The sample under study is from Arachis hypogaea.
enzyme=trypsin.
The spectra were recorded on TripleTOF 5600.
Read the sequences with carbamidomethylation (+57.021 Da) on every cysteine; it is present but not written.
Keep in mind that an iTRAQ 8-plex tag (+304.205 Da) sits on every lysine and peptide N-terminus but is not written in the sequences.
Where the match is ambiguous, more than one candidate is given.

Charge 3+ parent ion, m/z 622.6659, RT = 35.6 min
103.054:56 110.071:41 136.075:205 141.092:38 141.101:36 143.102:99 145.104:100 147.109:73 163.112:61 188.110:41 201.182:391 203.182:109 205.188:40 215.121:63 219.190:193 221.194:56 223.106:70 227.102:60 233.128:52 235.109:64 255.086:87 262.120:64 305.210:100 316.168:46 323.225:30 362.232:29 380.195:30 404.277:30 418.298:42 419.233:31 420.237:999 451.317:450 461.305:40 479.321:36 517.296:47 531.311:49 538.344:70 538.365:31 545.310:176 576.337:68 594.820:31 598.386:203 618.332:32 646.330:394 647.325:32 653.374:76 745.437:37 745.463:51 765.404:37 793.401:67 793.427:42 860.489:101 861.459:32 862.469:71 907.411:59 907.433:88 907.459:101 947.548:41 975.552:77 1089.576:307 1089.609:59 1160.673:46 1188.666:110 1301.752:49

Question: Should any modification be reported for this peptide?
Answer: No.

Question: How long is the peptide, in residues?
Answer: 10 residues long.

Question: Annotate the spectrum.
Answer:
420.237 b1
451.317 y1
646.330 b3
598.386 y2
860.489 y4
907.459 b5
305.210 whole tag
793.401 b4
745.463 y3
517.296 b2
765.404 a4
618.332 a3

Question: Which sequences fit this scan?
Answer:
  DPEFNVDFFK (prob. 99%)